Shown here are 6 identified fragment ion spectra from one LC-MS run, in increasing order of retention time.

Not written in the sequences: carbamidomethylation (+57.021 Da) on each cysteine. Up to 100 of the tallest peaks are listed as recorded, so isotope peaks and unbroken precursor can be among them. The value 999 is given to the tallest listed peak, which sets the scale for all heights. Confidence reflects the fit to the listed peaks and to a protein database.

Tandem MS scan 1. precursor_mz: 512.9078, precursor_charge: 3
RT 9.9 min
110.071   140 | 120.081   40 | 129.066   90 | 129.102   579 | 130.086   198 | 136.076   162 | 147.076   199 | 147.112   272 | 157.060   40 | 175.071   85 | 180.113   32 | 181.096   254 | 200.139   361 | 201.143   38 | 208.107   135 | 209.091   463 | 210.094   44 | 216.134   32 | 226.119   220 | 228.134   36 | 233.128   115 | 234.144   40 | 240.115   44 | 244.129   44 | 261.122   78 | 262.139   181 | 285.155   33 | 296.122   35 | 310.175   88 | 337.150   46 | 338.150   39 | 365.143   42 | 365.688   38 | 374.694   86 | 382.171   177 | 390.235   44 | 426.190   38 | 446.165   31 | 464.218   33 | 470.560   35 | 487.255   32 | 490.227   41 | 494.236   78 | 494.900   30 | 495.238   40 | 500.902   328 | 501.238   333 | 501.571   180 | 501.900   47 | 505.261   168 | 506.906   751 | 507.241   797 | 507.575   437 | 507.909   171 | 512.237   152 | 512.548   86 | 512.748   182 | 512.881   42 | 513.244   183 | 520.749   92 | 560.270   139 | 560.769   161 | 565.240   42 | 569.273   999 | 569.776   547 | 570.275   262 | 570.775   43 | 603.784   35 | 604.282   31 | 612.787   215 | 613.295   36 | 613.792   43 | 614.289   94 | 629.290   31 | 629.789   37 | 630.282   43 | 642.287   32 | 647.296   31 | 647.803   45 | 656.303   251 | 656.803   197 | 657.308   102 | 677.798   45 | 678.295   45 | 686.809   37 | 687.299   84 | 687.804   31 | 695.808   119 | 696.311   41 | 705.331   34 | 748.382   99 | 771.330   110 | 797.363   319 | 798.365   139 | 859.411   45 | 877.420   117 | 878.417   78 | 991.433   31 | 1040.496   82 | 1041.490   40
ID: QPSSPYEDKDKDK
Posterior probability: 0.99
Labelled peaks:
129.102 → y1-H2O
130.086 → y1-NH3
136.076 → immonium Y
147.076 → internal-SS-CO
147.112 → y1
157.060 → internal-SS-H2O
175.071 → internal-SS
208.107 → b2-H2O
209.091 → b2-NH3
210.094 → b2-NH3 M+1
226.119 → b2
233.128 → internal-PY-CO
244.129 → y2-H2O
261.122 → internal-PY
262.139 → y2
285.155 → a3
296.122 → b3-NH3
365.688 → y6-H2O²⁺
374.694 → y6²⁺
382.171 → b4-H2O
390.235 → y3
487.255 → y4-H2O
505.261 → y4
506.906 → parent-H2O³⁺
507.241 → parent-NH3³⁺
507.575 → parent-NH3³⁺ M+1
507.909 → parent-NH3³⁺ M+2
520.749 → y8²⁺
560.270 → y9-H2O²⁺
560.769 → y9-H2O²⁺ M+1
565.240 → b10-H2O²⁺
569.273 → y9²⁺
569.776 → y9²⁺ M+1
570.275 → y9²⁺ M+2
570.775 → y9²⁺ M+3
603.784 → y10-H2O²⁺
604.282 → y10-H2O²⁺ M+1
612.787 → y10²⁺
629.290 → b11-H2O²⁺
629.789 → b11-NH3²⁺
642.287 → b6-H2O
647.296 → y11-H2O²⁺
647.803 → y11-H2O²⁺ M+1
656.303 → y11²⁺
656.803 → y11²⁺ M+1
657.308 → y11²⁺ M+2
686.809 → b12-H2O²⁺
687.299 → b12-NH3²⁺
687.804 → b12-NH3²⁺ M+1
695.808 → b12²⁺
696.311 → b12²⁺ M+1
748.382 → y6
771.330 → b7-H2O
859.411 → y7-H2O
877.420 → y7
878.417 → y7 M+1
1040.496 → y8
1041.490 → y8 M+1

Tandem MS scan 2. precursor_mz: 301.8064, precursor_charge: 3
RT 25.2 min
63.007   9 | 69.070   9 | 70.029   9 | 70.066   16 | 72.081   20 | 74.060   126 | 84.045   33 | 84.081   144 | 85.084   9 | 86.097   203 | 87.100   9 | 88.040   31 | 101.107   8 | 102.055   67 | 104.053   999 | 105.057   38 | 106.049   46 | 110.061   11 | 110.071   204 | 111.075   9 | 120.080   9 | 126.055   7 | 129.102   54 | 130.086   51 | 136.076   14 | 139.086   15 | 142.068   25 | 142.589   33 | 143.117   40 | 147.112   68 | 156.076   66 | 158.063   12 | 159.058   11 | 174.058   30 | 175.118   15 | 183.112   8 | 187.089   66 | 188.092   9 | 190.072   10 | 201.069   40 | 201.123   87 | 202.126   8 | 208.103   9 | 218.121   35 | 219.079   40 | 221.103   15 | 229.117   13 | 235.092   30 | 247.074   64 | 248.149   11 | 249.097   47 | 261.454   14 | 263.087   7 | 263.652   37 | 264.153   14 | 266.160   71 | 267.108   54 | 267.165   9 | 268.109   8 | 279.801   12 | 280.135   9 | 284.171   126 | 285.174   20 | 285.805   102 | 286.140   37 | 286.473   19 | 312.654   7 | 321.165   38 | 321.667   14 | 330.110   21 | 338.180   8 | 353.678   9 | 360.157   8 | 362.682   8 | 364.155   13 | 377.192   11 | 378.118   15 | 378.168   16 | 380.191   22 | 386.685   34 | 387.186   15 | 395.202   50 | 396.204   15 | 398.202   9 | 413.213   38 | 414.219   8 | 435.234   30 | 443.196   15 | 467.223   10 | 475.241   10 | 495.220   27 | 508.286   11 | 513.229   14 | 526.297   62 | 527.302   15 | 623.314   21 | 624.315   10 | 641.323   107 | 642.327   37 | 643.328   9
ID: MMDLEHK
Posterior probability: 0.99
Labelled peaks:
74.060 → y1²⁺
84.045 → immonium E-H2O
84.081 → immonium K-NH3
85.084 → immonium K-NH3 M+1
86.097 → immonium L/I
87.100 → immonium L/I M+1
88.040 → immonium D
101.107 → immonium K
102.055 → immonium E
104.053 → immonium M
105.057 → immonium M M+1
110.071 → immonium H
111.075 → immonium H M+1
129.102 → y1-H2O
130.086 → y1-NH3
142.589 → y2²⁺
147.112 → y1
201.123 → internal-DL-CO
202.126 → internal-DL-CO M+1
219.079 → internal-MD-CO
229.117 → internal-DL
235.092 → a2
247.074 → internal-MD
249.097 → internal-EH-H2O
263.087 → b2
263.652 → y4²⁺
264.153 → y4²⁺ M+1
266.160 → y2-H2O
267.108 → internal-EH
267.165 → y2-H2O M+1
268.109 → internal-EH M+1
284.171 → y2
285.174 → y2 M+1
312.654 → y5-NH3²⁺
321.165 → y5²⁺
321.667 → y5²⁺ M+1
360.157 → internal-MDL
378.118 → b3
378.168 → y6-NH3²⁺
380.191 → internal-LEH
386.685 → y6²⁺
387.186 → y6²⁺ M+1
395.202 → y3-H2O
396.204 → y3-H2O M+1
413.213 → y3
414.219 → y3 M+1
495.220 → internal-DLEH
508.286 → y4-H2O
526.297 → y4
527.302 → y4 M+1
623.314 → y5-H2O
624.315 → y5-H2O M+1
641.323 → y5
642.327 → y5 M+1
643.328 → y5 M+2

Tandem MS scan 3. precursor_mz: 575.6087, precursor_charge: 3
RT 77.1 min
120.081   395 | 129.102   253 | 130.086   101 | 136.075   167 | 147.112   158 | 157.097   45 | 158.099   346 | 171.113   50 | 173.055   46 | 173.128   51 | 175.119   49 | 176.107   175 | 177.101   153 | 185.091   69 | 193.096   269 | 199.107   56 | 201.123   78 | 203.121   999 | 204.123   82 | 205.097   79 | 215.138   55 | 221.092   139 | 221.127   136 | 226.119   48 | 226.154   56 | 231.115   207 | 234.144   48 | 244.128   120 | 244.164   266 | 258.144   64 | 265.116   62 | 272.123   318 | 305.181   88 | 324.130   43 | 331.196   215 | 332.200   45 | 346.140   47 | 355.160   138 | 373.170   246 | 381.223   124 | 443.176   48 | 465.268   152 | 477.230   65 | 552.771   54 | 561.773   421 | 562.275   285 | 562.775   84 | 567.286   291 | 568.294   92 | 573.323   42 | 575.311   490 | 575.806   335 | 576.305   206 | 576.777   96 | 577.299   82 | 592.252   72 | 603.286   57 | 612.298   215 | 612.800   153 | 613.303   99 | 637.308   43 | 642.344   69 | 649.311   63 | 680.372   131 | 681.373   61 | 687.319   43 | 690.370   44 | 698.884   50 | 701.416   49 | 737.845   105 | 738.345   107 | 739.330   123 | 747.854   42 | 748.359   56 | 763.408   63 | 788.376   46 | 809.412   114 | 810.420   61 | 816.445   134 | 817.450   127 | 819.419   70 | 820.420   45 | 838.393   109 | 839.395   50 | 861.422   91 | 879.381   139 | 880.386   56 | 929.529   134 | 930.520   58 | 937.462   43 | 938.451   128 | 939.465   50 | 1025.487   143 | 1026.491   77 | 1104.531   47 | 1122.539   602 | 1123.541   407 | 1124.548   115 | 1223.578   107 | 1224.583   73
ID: MVN(deam)GVTPSEELGEHPK
Posterior probability: 0.99
Labelled peaks:
129.102 → y1-H2O
130.086 → y1-NH3
147.112 → y1
157.097 → internal-GV
171.113 → internal-LG
173.055 → internal-N(deam)G
173.128 → internal-VT-CO
185.091 → internal-PS
199.107 → internal-TP
201.123 → internal-VT
203.121 → a2
204.123 → a2 M+1
226.154 → y2-H2O
231.115 → b2
244.164 → y2
258.144 → internal-GVT
272.123 → internal-VN(deam)G
324.130 → internal-GEH
346.140 → b3
373.170 → internal-N(deam)GVT
381.223 → y3
443.176 → internal-PSEE
552.771 → y10-H2O²⁺
561.773 → y10²⁺
562.275 → y10²⁺ M+1
562.775 → y10²⁺ M+2
567.286 → y5
568.294 → y5 M+1
612.298 → y11²⁺
612.800 → y11²⁺ M+1
613.303 → y11²⁺ M+2
680.372 → y6
681.373 → y6 M+1
747.854 → y14²⁺
748.359 → y14²⁺ M+1
788.376 → y15-H2O²⁺
809.412 → y7
810.420 → y7 M+1
938.451 → y8
1025.487 → y9
1026.491 → y9 M+1
1104.531 → y10-H2O
1122.539 → y10
1123.541 → y10 M+1
1124.548 → y10 M+2
1223.578 → y11
1224.583 → y11 M+1

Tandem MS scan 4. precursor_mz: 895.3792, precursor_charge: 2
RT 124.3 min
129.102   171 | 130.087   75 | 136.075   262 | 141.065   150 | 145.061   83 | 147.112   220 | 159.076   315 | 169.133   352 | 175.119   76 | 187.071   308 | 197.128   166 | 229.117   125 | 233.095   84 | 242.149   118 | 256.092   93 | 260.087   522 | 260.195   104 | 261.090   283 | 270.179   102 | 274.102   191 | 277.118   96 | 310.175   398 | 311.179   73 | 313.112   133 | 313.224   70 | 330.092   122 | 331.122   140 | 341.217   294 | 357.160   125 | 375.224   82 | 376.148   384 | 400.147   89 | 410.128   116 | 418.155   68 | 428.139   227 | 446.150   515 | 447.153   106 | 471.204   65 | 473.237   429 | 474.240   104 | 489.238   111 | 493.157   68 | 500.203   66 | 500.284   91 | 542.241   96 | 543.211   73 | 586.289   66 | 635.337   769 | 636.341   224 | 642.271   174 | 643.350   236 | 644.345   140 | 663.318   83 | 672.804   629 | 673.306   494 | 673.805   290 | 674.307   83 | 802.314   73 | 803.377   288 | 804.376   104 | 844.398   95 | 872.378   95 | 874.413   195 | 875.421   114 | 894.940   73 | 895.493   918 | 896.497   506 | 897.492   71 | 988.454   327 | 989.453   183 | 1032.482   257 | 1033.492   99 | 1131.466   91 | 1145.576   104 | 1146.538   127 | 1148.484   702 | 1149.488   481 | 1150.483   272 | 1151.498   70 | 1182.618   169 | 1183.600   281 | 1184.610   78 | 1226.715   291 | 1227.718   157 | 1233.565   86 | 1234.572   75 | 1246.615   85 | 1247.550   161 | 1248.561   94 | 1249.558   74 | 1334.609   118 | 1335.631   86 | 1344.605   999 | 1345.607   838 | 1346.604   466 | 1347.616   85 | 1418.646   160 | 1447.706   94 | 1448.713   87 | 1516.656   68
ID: N(deam)ASGDPVCNACGLYYK
Posterior probability: 0.99
Labelled peaks:
129.102 → y1-H2O
130.087 → y1-NH3
136.075 → immonium Y
145.061 → internal-SG
147.112 → y1
159.076 → a2
169.133 → internal-PV-CO
187.071 → b2
197.128 → internal-PV
256.092 → b3-H2O
260.087 → internal-SGD
274.102 → b3
310.175 → y2
311.179 → y2 M+1
313.112 → b4-H2O
331.122 → b4
357.160 → internal-PVC
418.155 → a5
428.139 → b5-H2O
446.150 → b5
447.153 → b5 M+1
471.204 → internal-PVCN
473.237 → y3
474.240 → y3 M+1
542.241 → internal-PVCNA
543.211 → b6
642.271 → b7
643.350 → y5
672.804 → y11²⁺
673.306 → y11²⁺ M+1
673.805 → y11²⁺ M+2
674.307 → y11²⁺ M+3
802.314 → b8
803.377 → y6
804.376 → y6 M+1
874.413 → y7
875.421 → y7 M+1
988.454 → y8
989.453 → y8 M+1
1131.466 → y9-NH3
1148.484 → y9
1149.488 → y9 M+1
1150.483 → y9 M+2
1247.550 → y10
1248.561 → y10 M+1
1249.558 → y10 M+2
1344.605 → y11
1345.607 → y11 M+1
1346.604 → y11 M+2
1347.616 → y11 M+3
1516.656 → y13

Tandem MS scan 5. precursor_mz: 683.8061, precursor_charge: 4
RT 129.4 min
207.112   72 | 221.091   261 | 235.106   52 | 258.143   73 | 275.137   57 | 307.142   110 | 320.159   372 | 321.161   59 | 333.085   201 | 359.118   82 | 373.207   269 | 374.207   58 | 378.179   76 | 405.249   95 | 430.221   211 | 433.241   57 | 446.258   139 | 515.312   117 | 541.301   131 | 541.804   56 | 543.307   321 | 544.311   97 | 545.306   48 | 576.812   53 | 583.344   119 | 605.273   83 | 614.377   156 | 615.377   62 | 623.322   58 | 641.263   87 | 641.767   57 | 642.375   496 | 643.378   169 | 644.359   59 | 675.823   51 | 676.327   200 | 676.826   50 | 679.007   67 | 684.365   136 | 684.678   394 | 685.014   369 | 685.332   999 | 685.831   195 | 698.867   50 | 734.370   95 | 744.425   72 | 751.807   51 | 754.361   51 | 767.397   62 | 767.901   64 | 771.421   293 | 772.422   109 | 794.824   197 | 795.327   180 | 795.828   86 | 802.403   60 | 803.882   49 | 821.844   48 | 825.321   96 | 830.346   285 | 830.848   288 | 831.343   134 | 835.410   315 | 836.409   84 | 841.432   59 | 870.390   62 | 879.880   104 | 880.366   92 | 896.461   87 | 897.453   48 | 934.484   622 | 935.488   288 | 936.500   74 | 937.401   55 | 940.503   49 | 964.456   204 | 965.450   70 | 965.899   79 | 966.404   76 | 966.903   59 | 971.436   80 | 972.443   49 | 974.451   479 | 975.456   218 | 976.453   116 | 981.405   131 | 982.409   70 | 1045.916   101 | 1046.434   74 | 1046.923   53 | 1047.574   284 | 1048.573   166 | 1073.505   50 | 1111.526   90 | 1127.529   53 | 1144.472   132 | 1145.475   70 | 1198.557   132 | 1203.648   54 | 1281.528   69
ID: RLCLVCGDVASGYHYGVASCEACK
Posterior probability: 0.99
Labelled peaks:
258.143 → internal-VAS
307.142 → y2
320.159 → internal-YGV
321.161 → internal-YGV M+1
333.085 → internal-CGD
378.179 → y3
430.221 → b3
515.312 → a4
543.307 → b4
544.311 → b4 M+1
614.377 → a5
615.377 → a5 M+1
641.263 → y11²⁺
641.767 → y11²⁺ M+1
642.375 → b5
643.378 → b5 M+1
794.824 → y14²⁺
795.327 → y14²⁺ M+1
795.828 → y14²⁺ M+2
802.403 → b6
825.321 → y7
830.346 → y15²⁺
830.848 → y15²⁺ M+1
831.343 → y15²⁺ M+2
879.880 → y16²⁺
937.401 → y17²⁺
965.899 → y18²⁺
966.404 → y18²⁺ M+1
966.903 → y18²⁺ M+2
974.451 → b8
975.456 → b8 M+1
976.453 → b8 M+2
981.405 → y9
982.409 → y9 M+1
1045.916 → y19²⁺
1073.505 → b9
1127.529 → b10-NH3
1144.472 → y10
1145.475 → y10 M+1
1281.528 → y11

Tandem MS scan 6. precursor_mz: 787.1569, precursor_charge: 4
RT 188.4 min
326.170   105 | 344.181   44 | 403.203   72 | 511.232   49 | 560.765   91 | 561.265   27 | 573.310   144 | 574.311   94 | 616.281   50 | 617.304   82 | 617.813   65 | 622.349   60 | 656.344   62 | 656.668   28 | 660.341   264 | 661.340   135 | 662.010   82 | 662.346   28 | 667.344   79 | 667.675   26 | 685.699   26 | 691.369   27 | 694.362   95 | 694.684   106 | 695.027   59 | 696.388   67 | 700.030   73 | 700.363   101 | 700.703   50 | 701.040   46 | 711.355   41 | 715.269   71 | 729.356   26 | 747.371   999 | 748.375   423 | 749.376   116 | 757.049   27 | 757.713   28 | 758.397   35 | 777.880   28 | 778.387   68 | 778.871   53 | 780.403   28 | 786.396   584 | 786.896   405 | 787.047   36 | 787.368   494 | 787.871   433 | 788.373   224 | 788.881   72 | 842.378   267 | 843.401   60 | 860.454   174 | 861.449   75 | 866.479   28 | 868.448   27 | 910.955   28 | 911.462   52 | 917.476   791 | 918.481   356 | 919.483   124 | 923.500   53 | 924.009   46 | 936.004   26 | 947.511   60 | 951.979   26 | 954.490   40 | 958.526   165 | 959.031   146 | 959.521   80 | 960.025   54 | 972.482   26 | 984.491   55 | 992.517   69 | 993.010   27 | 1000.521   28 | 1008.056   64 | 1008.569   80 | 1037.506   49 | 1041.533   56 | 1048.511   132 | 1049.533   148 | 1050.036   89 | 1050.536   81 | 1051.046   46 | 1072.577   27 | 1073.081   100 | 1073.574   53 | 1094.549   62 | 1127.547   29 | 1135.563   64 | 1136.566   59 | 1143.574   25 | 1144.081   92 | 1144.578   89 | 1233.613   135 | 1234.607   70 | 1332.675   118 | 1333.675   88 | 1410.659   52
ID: VPLDDLTNHDIVKPVVNNNMGISSGINNR
Posterior probability: 0.99
Labelled peaks:
326.170 → internal-PLD
403.203 → y3
560.765 → b10²⁺
561.265 → b10²⁺ M+1
573.310 → y5
574.311 → y5 M+1
617.304 → b11²⁺
660.341 → y6
661.340 → y6 M+1
662.010 → b18³⁺
662.346 → b18³⁺ M+1
700.030 → b19³⁺
700.363 → b19³⁺ M+1
700.703 → b19³⁺ M+2
701.040 → b19³⁺ M+3
729.356 → y7-H2O
747.371 → y7
748.375 → y7 M+1
749.376 → y7 M+2
860.454 → y8
868.448 → b8
917.476 → y9
918.481 → y9 M+1
919.483 → y9 M+2
992.517 → b18²⁺
993.010 → b18²⁺ M+1
1048.511 → y10
1049.533 → b19²⁺
1050.036 → b19²⁺ M+1
1050.536 → b19²⁺ M+2
1051.046 → b19²⁺ M+3
1143.574 → b21²⁺
1233.613 → b11
1234.607 → b11 M+1
1332.675 → b12
1333.675 → b12 M+1

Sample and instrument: The origin of the sample is Homo sapiens. Sample conditions: strain: K562; treatment: none (nuclear proteome); extract: nuclear extract, FASP digest; method: label-free, SAX fractionation; fraction: SAX pH 8. Protein digestion was performed with trypsin. Frag. method: HCD.